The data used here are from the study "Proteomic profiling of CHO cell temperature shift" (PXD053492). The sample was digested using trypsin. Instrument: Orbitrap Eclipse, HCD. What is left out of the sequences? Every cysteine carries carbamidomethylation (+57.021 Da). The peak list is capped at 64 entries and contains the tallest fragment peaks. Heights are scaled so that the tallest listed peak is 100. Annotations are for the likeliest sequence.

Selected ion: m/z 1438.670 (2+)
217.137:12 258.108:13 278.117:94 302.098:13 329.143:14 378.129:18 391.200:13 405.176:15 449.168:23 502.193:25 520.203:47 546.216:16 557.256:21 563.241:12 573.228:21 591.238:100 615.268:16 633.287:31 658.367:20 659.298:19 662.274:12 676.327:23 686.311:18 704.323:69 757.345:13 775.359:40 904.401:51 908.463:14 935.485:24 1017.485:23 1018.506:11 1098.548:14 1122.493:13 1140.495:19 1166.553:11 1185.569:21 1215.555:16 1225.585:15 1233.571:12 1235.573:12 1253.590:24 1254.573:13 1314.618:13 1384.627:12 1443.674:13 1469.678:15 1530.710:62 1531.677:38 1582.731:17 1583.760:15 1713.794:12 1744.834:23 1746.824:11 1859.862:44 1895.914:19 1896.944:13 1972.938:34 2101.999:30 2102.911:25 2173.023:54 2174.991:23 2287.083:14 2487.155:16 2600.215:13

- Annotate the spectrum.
  278.117 [y2]; 391.200 [y3]; 935.485 [y8]; 1098.548 [y9]; 1185.569 [y10]; 1314.618 [y11]; 1443.674 [y12]; 1530.710 [y13]; 1744.834 [y15]; 1859.862 [y16]; 1972.938 [y17]; 2101.999 [y18]; 2173.023 [y19]; 405.176 [b4]; 520.203 [b5]; 591.238 [b6]; 704.323 [b7]; 775.359 [b8]; 904.401 [b9]; 1017.485 [b10]; 1233.571 [b12]; 502.193 [b5-18]; 573.228 [b6-18]; 686.311 [b7-18]; 757.345 [b8-18]; 1215.555 [b12-18]; 563.241 [a6]; 676.327 [a7]; 302.098 [DDA internal]; 378.129 [FDD internal]; 449.168 [AFDD internal]

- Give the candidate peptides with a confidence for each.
  AAFDDAIAELDTLSEESYKDSTLIMQ
Certainty: firm
Lower-ranked matches: n/a

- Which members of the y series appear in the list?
  y2, y3, y8, y9, y10, y11, y12, y13, y15, y16, y17, y18 and y19.